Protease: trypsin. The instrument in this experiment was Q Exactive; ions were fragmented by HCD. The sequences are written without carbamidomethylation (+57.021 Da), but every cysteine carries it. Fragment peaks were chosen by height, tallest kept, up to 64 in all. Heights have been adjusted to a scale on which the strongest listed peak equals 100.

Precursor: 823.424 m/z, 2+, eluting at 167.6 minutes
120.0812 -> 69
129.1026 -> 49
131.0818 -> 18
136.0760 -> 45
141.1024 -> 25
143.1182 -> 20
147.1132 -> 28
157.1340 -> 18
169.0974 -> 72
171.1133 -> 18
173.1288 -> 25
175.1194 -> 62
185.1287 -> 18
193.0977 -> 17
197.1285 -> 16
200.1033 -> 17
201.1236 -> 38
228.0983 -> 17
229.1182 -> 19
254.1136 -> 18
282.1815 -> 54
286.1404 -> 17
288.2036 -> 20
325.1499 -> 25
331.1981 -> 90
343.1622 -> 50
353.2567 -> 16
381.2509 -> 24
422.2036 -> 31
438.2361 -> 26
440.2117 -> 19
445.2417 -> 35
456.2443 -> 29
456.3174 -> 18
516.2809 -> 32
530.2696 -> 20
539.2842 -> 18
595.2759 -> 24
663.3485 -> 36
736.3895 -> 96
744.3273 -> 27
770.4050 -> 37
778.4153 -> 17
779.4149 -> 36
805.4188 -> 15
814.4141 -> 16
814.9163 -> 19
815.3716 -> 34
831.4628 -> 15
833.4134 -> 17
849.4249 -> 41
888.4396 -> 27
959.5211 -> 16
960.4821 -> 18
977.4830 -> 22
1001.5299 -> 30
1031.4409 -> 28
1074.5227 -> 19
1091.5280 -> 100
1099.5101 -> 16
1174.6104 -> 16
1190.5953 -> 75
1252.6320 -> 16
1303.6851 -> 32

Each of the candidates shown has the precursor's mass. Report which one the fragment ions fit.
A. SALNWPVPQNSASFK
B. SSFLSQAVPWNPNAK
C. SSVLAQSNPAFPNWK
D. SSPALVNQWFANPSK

Option D.

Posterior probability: 0.99
Peak annotations: 147.1132 y1, 331.1981 y3, 445.2417 y4, 516.2809 y5, 663.3485 y6, 849.4249 y7, 977.4830 y8, 1091.5280 y9, 1190.5953 y10, 1303.6851 y11, 736.3895 y13^2, 343.1622 b4, 456.2443 b5, 129.1026 y1-H2O, 254.1136 b3-H2O, 325.1499 b4-H2O, 438.2361 b5-H2O, 779.4149 b8-H2O, 814.4141 parent-H2O^2, 814.9163 parent-NH3^2, 141.1024 internal PA-CO, 157.1340 internal AL-CO, 169.0974 internal PA, 185.1287 internal AL, 282.1815 internal PAL, 381.2509 internal PALV, 120.0812 imm F